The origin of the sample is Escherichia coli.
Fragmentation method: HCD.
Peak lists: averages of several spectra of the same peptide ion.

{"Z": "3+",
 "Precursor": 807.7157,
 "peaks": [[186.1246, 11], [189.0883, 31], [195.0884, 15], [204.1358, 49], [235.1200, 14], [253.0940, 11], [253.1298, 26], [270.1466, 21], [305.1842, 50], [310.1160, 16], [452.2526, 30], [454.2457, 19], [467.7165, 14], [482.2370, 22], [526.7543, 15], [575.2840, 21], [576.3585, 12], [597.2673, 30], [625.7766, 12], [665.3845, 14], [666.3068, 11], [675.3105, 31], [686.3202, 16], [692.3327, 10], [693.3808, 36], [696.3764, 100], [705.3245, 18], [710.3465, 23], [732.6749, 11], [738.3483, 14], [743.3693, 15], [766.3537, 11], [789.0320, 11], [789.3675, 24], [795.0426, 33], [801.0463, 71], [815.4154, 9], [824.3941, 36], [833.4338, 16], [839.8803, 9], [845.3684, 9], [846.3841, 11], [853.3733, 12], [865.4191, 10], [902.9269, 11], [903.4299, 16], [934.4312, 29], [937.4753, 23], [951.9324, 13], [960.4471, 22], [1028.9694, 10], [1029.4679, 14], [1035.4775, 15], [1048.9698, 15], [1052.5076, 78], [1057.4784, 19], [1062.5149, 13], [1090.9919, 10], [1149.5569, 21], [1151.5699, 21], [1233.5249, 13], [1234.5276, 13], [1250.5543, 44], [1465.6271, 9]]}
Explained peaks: 204.1358 y2, 305.1842 y3, 452.2526 y4, 696.3764 y6, 833.4338 y7, 189.0883 b2, 482.2370 b5, 597.2673 b6, 710.3465 b7, 824.3941 b8, 937.4753 b9, 1052.5076 b10, 526.7543 b10^2, 1151.5699 b11, 186.1246 y2-H2O, 815.4154 y7-H2O, 270.1466 b3-H2O, 692.3327 b7-H2O, 1035.4775 b10-NH3, 902.9269 b17-H2O^2, 454.2457 a5, 195.0884 internal-GH, 235.1200 internal-HP, 253.0940 internal-HD, 310.1160 internal-GHD, 903.4299 b17-H2O^2 M+1
Sequence: STVGHDLNLDVC[+15.9949]SKCHPFFTGK
Chance of being right: 99%
Other possibilities: nothing close
Mods: oxidation on C12
Molecular formula: C105H161N29O33S2
Share of listed intensity explained: 50%
Bonds covered: 13 of 21
Residues whose order the peaks leave open: S1-T2, V3-H5, C12-C15, P17-F18, G21-K22